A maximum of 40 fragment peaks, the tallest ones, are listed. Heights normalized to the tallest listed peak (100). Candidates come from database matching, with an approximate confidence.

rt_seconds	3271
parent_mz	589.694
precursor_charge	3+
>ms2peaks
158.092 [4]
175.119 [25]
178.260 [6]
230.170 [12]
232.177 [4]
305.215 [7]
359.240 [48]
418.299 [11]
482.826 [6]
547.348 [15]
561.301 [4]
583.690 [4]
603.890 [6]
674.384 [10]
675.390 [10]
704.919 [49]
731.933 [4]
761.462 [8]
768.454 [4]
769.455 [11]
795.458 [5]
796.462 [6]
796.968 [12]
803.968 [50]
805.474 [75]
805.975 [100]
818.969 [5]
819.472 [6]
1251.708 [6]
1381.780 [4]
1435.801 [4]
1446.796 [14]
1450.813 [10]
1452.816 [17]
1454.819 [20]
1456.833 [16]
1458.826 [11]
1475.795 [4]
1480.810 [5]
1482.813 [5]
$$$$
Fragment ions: y1 +R 175.119 | y3 +LA 359.240 | y5 +SD 561.301 | y6 +L 674.384 | y9++ +NK[TMTpro]E 675.390 | b1 +[TMTpro]-I 418.299 | b3++ +NK[TMTpro] 482.826 | b4++ +E 547.348 | b5++ +L 603.890 | b7++ +SD 704.919 | b8++ +L 761.462 | y1-NH3 158.092 | prec-H2O+++ 583.690 | whole tag 305.215
Top candidate: [TMTpro]-INK[TMTpro]ELSDLAR
Match confidence: very high, 99%
Modifications: a TMTpro tag on the N-terminus and a TMTpro tag on K3
Share of listed intensity explained: 33%
Bonds covered: 7 of 9
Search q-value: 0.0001

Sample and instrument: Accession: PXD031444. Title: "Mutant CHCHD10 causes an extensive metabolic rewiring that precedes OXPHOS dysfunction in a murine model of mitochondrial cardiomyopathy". Species of origin: Mus musculus. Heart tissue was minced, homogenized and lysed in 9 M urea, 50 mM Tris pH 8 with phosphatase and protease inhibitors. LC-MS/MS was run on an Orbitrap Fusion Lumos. Experimental condition: material: heart. Proteolysis was carried out with trypsin. Acquired on Orbitrap Fusion Lumos with HCD.